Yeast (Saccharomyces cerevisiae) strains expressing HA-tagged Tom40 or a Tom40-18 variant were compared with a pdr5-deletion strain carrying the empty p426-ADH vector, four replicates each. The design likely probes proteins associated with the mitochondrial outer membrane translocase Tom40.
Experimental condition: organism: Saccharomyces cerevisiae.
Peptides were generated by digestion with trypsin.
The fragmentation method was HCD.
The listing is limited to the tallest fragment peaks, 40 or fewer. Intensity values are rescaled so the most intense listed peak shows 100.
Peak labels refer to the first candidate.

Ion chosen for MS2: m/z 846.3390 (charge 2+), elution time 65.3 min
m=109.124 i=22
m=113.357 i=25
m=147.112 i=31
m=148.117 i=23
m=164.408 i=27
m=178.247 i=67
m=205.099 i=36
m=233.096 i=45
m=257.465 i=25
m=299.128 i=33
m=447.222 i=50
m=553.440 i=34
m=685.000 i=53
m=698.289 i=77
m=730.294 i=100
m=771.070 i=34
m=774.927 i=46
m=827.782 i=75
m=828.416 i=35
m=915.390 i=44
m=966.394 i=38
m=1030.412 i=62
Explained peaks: 147.112 is y1+, 915.390 is y8+, 1030.412 is y9+, 730.294 is y13++, 233.096 is b2+, 205.099 is a2+
Best hit: MTPSNMDDNTSGFM[Oxidation]K
Conf.: 0.90
Modified residues: oxidation on M14
Chemical formula: C67H106N18O27S3
Cleavages seen: 4 of 14
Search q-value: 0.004
Order not shown by the fragments: M1-T2, P3-M6, D8-M14